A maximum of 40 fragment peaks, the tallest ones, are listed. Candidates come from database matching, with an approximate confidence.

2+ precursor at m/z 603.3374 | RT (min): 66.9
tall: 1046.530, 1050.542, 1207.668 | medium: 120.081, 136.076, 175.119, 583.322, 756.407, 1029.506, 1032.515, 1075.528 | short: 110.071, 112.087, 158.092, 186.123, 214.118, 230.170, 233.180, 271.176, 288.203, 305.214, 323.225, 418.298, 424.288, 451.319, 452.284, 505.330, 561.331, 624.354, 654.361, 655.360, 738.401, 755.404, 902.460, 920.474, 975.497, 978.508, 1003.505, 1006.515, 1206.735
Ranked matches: {"[TMTpro]-FMATYLR": "99%"}
Formula: C50[13C]7H89N11[15N]2O13S
Error: +0.3 ppm
Explained intensity: 18%
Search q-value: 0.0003
Observed mass: 1204.660 Da
Stretches of unproven order: none
Matched peaks:
m/z 175.119: y1
m/z 288.203: y2
m/z 452.284: b1
m/z 583.322: b2
m/z 654.361: b3
m/z 755.404: b4
m/z 158.092: y1-NH3
m/z 271.176: y2-NH3
m/z 424.288: a1
m/z 112.087: imm. R-NH3
m/z 120.081: imm. F
m/z 136.076: imm. Y
m/z 305.214: cleaved tag

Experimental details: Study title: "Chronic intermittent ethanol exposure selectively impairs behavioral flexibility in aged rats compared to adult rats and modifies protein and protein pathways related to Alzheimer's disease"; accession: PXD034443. Taxon: Rattus norvegicus. The sample: material: hippocampus; time: aged (70 weeks old at start); tmt mix: ethanol gavage and water gavage rats; fraction: 20. Digest: trypsin. These spectra were measured on Q Exactive HF.